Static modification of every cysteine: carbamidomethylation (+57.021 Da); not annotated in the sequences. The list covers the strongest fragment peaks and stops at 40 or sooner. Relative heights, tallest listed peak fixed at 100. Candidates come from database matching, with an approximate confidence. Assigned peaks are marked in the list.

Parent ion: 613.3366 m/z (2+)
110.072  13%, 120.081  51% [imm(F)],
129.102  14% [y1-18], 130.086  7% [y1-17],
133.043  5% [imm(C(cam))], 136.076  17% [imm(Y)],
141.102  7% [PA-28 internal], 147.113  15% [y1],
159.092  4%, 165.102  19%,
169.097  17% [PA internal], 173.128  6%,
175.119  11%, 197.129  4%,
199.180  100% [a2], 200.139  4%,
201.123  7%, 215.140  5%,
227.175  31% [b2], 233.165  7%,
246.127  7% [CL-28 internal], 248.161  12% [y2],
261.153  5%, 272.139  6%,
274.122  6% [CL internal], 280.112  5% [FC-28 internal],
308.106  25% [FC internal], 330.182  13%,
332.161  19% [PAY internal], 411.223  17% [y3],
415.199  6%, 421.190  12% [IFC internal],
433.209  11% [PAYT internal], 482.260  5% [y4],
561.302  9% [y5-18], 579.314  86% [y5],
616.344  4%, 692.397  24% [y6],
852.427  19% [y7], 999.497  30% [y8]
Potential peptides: {"IIFCLPAYTK": 0.99}
Modifications: only the fixed ones | Precursor error: +0.8 ppm | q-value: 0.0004 | Neutral mass: 1224.659 Da

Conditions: The study's record names Spodoptera frugiperda and Trichoplusia ni. Sample conditions: strain: Sf21; material: cells; extract: tryptic peptides, high pH reversed-phase prefractionated; method: MaxQuant Andromeda peak list, HCD FTMS. Digest: trypsin. Fragments with a clear isotope pattern were recalculated as singly charged ions.